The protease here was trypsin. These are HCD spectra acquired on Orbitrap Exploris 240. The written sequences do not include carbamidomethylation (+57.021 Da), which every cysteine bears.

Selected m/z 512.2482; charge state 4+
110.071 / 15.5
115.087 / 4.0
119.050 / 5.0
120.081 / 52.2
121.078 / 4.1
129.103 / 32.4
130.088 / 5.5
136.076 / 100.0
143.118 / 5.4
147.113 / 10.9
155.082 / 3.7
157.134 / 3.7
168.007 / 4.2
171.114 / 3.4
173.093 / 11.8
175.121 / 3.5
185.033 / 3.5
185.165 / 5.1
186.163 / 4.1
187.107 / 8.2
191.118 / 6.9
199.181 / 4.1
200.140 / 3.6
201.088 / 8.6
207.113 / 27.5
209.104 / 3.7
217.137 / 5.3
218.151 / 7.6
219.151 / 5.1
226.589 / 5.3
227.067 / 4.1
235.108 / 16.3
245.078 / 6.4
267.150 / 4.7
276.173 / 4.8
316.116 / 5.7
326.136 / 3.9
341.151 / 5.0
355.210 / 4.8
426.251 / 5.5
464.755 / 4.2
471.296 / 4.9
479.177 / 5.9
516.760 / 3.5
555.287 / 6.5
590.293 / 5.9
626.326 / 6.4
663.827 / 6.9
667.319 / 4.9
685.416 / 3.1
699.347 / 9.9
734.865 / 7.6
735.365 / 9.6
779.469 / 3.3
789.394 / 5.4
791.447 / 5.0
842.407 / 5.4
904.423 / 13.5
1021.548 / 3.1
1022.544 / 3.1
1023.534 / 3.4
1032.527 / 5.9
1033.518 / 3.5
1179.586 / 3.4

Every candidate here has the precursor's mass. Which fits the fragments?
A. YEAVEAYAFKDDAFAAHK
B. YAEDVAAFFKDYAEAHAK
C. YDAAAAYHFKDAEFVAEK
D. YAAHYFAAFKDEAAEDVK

YAEDVAAFFKDYAEAHAK, choice B. Matches among the b and y ions: 3 for A, 17 for B, 1 for C and 2 for D.

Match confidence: 0.99
Peak identities: 147.113: y1, 218.151: y2, 355.210: y3, 426.251: y4, 555.287: y5, 626.326: y6, 789.394: y7, 904.423: y8, 1032.527: y9, 516.760: y9²⁺, 1179.586: y10, 590.293: y10²⁺, 663.827: y11²⁺, 699.347: y12²⁺, 734.865: y13²⁺, 235.108: b2, 479.177: b4, 129.103: y1-H2O, 130.088: y1-NH3, 200.140: y2-H2O, 207.113: a2, 143.118: internal VA-CO, 171.114: internal VA, 173.093: internal AE-CO, 201.088: internal AE, 209.104: internal AH, 227.067: internal ED-H2O, 245.078: internal ED, 276.173: internal FK, 316.116: internal AED, 110.071: immonium H, 120.081: immonium F, 136.076: immonium Y, 735.365: y13²⁺ M+1